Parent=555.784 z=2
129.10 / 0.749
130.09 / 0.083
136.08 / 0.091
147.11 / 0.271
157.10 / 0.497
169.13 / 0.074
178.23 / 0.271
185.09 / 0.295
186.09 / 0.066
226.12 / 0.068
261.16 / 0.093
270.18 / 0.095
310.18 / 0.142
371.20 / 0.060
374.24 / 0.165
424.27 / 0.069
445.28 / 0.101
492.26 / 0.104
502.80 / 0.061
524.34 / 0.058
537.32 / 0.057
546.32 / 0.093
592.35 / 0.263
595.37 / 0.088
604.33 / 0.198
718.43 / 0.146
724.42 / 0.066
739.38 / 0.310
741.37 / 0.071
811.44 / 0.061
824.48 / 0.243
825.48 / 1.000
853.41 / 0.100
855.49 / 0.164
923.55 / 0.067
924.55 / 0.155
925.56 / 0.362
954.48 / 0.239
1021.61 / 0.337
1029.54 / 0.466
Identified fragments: a(2) 129.10, y(1)-NH3 130.09, y(1) 147.11, b(2) 157.10, y(2) 261.16, y(3) 374.24, y(4) 445.28, y(5) 592.35, y(6) 739.38, y(8) 954.48
Suggested sequence: GVTNM[Oxidation]FALNK
Match confidence: 0.99
Modified residues: oxidation on M5 | Elemental formula: C48H79N13O15S | Matched intensity: 35% | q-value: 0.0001 | Observed mass: 1109.553 Da | Order taken from the database: G1-V2, T3-N4

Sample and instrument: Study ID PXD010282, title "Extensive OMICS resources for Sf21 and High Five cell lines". The study's record names Spodoptera frugiperda and Trichoplusia ni. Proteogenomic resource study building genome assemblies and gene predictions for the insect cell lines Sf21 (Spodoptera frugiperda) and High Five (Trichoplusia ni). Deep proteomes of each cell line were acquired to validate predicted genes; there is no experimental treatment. The sample: strain: High Five; material: cells; extract: tryptic peptides, high pH reversed-phase prefractionated; method: MaxQuant Andromeda peak list, HCD FTMS. Protease: trypsin. Fragment peaks have been charge-reduced to 1+ wherever their charge could be determined.